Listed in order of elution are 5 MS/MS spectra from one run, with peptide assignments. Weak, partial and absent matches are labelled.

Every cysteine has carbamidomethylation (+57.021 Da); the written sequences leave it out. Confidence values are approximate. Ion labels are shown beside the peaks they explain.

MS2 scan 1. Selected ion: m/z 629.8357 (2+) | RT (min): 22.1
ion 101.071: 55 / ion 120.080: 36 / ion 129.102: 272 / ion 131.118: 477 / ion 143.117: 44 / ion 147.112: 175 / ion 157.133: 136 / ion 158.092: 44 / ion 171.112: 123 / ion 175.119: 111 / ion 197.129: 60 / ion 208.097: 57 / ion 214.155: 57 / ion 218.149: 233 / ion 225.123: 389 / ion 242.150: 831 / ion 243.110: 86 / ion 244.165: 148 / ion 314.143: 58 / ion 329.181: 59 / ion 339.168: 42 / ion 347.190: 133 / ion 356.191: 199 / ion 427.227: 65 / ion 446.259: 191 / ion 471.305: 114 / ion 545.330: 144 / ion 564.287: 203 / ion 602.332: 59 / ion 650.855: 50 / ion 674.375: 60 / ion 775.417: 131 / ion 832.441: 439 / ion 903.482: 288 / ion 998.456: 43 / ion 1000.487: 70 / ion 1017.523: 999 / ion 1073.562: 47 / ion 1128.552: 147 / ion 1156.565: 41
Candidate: none found

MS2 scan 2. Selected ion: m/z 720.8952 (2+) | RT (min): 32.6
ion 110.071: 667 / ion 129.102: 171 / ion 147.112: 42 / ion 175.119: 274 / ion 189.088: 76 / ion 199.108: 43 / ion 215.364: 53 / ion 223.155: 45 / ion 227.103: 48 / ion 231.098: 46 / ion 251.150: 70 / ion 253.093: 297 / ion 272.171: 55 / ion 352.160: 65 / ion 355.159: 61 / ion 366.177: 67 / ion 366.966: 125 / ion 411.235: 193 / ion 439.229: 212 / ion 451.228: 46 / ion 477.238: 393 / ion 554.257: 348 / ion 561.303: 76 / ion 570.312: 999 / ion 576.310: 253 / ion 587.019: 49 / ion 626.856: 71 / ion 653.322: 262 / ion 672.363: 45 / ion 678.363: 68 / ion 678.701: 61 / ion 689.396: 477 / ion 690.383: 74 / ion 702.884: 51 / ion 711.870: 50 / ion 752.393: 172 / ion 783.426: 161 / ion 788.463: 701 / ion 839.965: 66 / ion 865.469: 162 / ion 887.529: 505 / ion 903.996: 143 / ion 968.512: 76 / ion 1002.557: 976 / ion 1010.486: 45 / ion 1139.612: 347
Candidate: unidentified

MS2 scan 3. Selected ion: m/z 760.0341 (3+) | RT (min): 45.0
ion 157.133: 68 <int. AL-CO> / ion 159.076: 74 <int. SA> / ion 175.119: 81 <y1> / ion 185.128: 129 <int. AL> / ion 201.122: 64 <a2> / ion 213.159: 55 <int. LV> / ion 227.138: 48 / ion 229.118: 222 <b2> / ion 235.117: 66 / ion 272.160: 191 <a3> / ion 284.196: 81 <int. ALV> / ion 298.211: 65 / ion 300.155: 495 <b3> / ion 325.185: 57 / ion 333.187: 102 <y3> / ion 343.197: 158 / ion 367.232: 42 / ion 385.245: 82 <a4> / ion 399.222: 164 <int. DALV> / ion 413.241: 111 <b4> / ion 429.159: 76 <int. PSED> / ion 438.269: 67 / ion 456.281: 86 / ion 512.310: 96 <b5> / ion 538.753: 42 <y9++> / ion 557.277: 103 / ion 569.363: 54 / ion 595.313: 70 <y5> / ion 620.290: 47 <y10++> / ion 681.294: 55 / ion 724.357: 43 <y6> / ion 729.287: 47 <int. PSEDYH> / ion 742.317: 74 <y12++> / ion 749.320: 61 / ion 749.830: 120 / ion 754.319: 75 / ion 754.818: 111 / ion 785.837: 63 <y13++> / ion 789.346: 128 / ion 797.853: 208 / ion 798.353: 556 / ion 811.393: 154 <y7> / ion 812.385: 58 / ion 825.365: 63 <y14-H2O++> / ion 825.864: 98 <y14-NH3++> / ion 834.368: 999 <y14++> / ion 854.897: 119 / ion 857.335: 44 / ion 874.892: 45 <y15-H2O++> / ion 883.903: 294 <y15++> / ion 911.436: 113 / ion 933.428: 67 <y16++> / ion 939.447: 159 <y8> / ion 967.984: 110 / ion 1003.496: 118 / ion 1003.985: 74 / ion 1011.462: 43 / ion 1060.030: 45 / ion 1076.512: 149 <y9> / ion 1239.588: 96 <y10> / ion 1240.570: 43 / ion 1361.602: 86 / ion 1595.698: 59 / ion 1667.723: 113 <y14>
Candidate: LDALVVPSEDYHQSEYVSAR, probability 0.99
Modifications: none
Matched intensity: 61%
Bond coverage: 15 of 19
Residues whose order the peaks leave open: L1-D2, E9-D10, Y16-V17, S18-A19

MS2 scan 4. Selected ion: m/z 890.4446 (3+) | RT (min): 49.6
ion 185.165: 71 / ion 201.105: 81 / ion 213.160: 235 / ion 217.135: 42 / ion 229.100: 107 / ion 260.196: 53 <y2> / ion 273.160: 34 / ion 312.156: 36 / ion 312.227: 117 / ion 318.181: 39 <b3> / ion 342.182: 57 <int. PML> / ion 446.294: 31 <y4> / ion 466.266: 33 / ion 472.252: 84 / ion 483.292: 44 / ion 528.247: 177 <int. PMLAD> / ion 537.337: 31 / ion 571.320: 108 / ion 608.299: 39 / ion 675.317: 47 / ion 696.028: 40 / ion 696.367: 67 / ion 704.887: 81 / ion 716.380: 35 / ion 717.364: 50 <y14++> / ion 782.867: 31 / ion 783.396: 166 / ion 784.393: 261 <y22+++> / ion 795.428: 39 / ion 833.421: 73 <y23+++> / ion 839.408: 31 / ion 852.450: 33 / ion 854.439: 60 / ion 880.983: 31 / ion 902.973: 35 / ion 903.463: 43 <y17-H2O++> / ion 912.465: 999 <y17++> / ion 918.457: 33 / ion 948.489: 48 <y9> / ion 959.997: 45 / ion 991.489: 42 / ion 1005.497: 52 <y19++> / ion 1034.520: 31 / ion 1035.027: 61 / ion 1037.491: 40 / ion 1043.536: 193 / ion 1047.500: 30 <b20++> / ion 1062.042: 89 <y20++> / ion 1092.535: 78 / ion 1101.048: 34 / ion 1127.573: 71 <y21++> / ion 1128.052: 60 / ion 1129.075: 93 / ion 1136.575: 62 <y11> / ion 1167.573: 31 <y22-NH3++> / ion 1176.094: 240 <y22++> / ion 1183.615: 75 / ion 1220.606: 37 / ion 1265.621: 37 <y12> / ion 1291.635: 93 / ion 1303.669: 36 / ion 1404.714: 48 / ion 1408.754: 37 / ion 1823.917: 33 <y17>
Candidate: GLFPMLADPRHPAESTSATNESVLK at M+1, probability 0.90
Modifications: none
Matched intensity: 47%
Bond coverage: 13 of 24
Residues whose order the peaks leave open: G1-L2, A7-D8, P9-H11, P12-A13, S15-T16, S17-N20, S22-V23, L24-K25

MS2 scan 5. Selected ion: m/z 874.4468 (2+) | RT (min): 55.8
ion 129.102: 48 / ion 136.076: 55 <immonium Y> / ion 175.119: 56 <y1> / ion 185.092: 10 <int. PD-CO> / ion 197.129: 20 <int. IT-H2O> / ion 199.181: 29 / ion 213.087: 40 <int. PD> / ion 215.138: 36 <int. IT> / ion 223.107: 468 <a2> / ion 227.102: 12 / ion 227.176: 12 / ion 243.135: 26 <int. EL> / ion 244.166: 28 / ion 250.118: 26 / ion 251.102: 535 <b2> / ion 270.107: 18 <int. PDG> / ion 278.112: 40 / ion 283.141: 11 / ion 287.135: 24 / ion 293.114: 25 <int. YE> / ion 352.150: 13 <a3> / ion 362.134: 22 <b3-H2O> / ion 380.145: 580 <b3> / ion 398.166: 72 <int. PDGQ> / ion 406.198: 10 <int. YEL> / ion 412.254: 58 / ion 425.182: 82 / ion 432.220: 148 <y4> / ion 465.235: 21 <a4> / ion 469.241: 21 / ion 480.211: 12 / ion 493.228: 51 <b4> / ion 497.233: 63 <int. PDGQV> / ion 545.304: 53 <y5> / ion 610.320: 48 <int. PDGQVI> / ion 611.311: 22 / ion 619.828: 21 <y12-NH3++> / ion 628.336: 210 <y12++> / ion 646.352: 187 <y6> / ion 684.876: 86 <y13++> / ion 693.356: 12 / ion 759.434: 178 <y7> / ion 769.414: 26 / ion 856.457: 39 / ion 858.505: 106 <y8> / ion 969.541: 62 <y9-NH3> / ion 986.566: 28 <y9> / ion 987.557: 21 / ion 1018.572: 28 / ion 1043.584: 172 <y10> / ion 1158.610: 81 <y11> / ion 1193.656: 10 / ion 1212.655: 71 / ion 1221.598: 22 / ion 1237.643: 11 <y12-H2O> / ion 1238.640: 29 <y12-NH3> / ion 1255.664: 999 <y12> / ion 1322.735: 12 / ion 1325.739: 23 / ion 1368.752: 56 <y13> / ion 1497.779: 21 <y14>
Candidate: SYELPDGQVITIGGE(me)R, probability 0.80

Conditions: The peptides result from digestion with trypsin. Source instrument: Q Exactive HF.